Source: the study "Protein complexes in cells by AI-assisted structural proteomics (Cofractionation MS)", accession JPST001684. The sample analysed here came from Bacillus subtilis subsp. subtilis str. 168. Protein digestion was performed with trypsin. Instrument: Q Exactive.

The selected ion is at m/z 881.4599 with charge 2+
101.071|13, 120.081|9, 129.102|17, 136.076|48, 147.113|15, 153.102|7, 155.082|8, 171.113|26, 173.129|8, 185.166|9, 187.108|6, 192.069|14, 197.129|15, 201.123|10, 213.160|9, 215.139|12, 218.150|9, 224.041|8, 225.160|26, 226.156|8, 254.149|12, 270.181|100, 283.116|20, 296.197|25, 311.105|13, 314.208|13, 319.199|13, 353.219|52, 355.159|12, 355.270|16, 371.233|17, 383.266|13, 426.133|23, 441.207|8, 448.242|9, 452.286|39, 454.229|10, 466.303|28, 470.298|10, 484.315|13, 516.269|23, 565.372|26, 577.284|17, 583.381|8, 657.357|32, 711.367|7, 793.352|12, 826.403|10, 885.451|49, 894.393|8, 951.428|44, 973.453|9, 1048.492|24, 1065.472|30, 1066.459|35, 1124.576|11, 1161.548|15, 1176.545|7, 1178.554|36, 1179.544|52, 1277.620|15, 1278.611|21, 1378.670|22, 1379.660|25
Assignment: IGVLTVLN[Deamidated]GTTDEETAK (high, 95%)
Calculated mass: 1760.9044 Da
Mass error: +0.5 ppm
Intensity explained: 48%
Bond coverage: 13 of 16
Neutral mass: 1760.905 Da
Order not fixed by the main ion series: I1-G2, G9-T10, T11-D12
Fragment matches: y1 147.113; y2 218.150; y3 319.199; y4 448.242; y5 577.284; y7 793.352; y9 951.428; y10 1066.459; y11 1179.544; y12 1278.611; y13 1379.660; b2 171.113; b3 270.181; b4 383.266; b5 484.315; b6 583.381; y1-H2O 129.102; y2-NH3 201.123; b2-H2O 153.102; b5-H2O 466.303; b6-H2O 565.372; a4 355.270; internal-VL-CO 185.166; internal-LT-H2O 197.129; internal-VL 213.160; internal-LT 215.139; internal-VLT-H2O 296.197; internal-VLT 314.208